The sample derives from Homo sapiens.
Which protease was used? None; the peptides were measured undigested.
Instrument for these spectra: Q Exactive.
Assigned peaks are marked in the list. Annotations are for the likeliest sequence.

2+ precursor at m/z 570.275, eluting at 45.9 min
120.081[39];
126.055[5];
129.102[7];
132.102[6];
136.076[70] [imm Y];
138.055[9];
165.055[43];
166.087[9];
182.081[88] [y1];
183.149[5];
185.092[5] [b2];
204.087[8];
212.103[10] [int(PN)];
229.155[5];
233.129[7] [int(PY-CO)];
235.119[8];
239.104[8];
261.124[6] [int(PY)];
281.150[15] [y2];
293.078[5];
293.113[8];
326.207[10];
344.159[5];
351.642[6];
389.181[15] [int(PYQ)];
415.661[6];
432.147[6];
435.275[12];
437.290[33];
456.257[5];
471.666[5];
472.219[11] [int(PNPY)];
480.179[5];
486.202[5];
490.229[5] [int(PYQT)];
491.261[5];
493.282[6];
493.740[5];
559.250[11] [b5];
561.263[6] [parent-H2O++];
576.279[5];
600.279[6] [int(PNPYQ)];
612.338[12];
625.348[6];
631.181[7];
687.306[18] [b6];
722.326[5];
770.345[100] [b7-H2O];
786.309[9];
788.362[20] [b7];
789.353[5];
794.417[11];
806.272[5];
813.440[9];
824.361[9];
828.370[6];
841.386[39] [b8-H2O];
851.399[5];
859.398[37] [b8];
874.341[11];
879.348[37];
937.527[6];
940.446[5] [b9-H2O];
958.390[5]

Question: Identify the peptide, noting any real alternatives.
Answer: SPNPYQTAVY [very high, 99%]

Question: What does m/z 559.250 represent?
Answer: m/z 559.250 is due to b5, that is, the first 5 residues (SPNPY), charge 1+.

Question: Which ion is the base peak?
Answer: The ion b7-H2O accounts for m/z 770.345: the first 7 residues (SPNPYQT), charge 1+ after loss of water.

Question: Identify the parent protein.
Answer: Myelin-associated neurite-outgrowth inhibitor (FAM168B, A1KXE4), residues 76 to 85.

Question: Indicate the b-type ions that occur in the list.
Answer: b2, b5, b6, b7 and b8.